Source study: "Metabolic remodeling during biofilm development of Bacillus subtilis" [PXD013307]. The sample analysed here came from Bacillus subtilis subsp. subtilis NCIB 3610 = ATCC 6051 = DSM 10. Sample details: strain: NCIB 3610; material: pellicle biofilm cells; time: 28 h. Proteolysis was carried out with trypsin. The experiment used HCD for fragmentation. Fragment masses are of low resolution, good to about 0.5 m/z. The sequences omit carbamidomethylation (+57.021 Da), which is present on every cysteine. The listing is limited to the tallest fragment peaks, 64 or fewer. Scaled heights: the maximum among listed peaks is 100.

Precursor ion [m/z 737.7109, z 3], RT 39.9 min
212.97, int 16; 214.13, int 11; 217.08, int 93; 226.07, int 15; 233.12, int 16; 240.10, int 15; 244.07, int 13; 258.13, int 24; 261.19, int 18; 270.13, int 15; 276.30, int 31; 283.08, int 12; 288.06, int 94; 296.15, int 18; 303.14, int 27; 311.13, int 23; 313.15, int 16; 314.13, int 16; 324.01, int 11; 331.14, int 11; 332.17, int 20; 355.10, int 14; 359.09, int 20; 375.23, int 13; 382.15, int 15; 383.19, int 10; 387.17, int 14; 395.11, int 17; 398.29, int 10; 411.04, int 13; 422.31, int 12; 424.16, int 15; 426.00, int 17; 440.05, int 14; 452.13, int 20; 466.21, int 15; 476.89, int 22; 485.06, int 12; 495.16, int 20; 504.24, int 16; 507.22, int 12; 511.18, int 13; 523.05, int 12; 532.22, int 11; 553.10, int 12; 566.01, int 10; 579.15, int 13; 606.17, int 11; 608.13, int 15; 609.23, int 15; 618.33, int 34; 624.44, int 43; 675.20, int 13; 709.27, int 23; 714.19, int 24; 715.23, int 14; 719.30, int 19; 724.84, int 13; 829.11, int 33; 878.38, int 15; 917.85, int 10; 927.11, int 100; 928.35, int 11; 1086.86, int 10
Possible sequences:
- TDAAPVNDSEEIRVPIVEEK: very high, 99%
Molecular formula: C94H155N25O36
Calculated monoisotopic mass: 2210.1067 Da
Precursor mass error: +1.9 ppm
Matched intensity: 38%
Labelled peaks: 927.11 -> y16 2+, 288.06 -> b3, 217.08 -> b2, 618.33 -> y16 3+, 829.11 -> y14 2+, 276.30 -> y2, 258.13 -> y2-H2O, 359.09 -> b4, 504.24 -> y4, 878.38 -> y15 2+, 387.17 -> y3-H2O, 331.14 -> a4